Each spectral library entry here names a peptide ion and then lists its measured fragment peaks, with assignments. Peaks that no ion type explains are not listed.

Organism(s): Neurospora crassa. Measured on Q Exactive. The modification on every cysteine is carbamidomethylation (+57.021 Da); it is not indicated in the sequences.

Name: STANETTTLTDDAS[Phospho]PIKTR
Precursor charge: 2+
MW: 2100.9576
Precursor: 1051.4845
m/e,relative abundance,label
102.06,8,imm. E
155.08,8,internal-TA-H2O
158.09,8,y1-NH3
161.09,14,a2
171.08,35,b2-H2O
173.09,27,internal-TA
175.12,65,y1
186.09,30,internal-AN
189.09,28,b2
216.10,13,internal-NE-CO
226.08,23,internal-NE-H2O
242.11,44,b3-H2O
244.09,35,internal-NE
276.17,54,y2
287.14,17,internal-TAN
315.13,22,internal-ANE
327.13,18,internal-NET-H2O
345.14,8,internal-NET
374.17,25,b4
404.26,38,y3
416.18,8,internal-TANE
486.19,8,b5-NH3
503.21,29,b5
586.24,14,b6-H2O
587.23,8,b6-NH3
614.40,100,y5
683.42,15,y6-H3PO4
754.46,55,y7-H3PO4
852.44,14,y7
869.48,46,y8-H3PO4
967.47,16,y8
984.51,35,y9-H3PO4
1002.50,20,parent-H3PO4^2+
1085.56,76,y10-H3PO4
1183.54,8,y10
1198.65,45,y11-H3PO4
1299.69,33,y12-H3PO4
1400.75,23,y13-H3PO4
1501.78,22,y14-H3PO4
Confidence: firm